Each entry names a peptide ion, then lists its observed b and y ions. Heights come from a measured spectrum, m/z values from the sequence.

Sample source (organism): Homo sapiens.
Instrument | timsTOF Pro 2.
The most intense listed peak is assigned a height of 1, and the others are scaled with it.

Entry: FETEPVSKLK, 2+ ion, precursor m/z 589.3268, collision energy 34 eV
260.197;0.38 = y2
277.118;1.00 = b2
378.166;0.35 = b3
475.324;0.52 = y4
507.209;0.52 = b4
574.392;0.62 = y5
604.261;0.38 = b5
671.445;0.49 = y6
703.330;0.67 = b6
800.488;0.29 = y7
901.535;0.59 = y8
1030.578;0.37 = y9
1031.541;0.37 = b9

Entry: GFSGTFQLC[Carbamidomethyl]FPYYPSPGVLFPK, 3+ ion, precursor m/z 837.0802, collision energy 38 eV
292.129;0.36 = b3
349.151;0.27 = b4
379.234;0.34 = y7++
391.234;0.38 = y3
471.276;0.23 = y9++
504.318;0.31 = y4
552.808;0.34 = y10++
597.267;0.18 = b6
660.408;0.27 = y6
682.866;1.00 = y12++
725.325;0.14 = b7
756.400;0.44 = y13++
757.461;0.23 = y7
838.409;0.22 = b8
844.493;0.26 = y8
941.545;0.62 = y9
998.440;0.18 = b9
1104.609;0.26 = y10
1145.508;0.14 = b10
1153.072;0.26 = y20++
1267.672;0.26 = y11
1364.725;0.12 = y12
1405.625;0.15 = b12
1568.688;0.05 = b13

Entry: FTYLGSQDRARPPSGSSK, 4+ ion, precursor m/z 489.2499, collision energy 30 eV
465.230;0.55 = y5
521.791;0.32 = y10++
562.283;0.27 = y6
643.334;0.63 = y12++
659.336;0.28 = y7
669.324;0.50 = b6
686.850;0.76 = y13++
715.361;0.75 = y14++
771.903;1.00 = y15++
788.897;0.47 = b14++
815.437;0.52 = y8
853.434;0.65 = y16++
886.474;0.55 = y9

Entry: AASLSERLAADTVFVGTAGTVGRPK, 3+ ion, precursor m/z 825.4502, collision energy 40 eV
357.716;0.34 = y7++
400.267;0.28 = y3
457.288;0.20 = y4
472.270;0.35 = y10++
521.804;0.45 = y11++
543.283;0.26 = b11++
556.357;0.45 = y5
593.807;1.00 = b12++
595.338;0.33 = y12++
643.341;0.35 = b13++
657.404;0.25 = y6
695.396;0.39 = y14++
714.426;0.22 = y7
716.875;0.30 = b14++
766.409;0.32 = b15++
785.463;0.10 = y8
794.920;0.36 = b16++
828.457;0.31 = b8
886.510;0.20 = y9
899.495;0.06 = b9
943.532;0.58 = y10
959.997;0.46 = b20++
970.532;0.19 = b10
1042.600;0.14 = y11
1066.577;0.21 = y21++
1085.559;0.32 = b11
1116.093;0.11 = b23++
1186.606;0.30 = b12
1189.669;0.14 = y12
1285.675;0.24 = b13
1288.737;0.07 = y13
1432.743;0.14 = b14

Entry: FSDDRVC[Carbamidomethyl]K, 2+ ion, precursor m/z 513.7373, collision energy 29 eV
307.143;0.36 = y2
350.135;0.85 = b3
562.313;1.00 = y4
621.263;0.36 = b5
677.340;0.81 = y5
720.331;0.75 = b6
792.367;0.72 = y6
879.399;0.68 = y7
880.362;0.55 = b7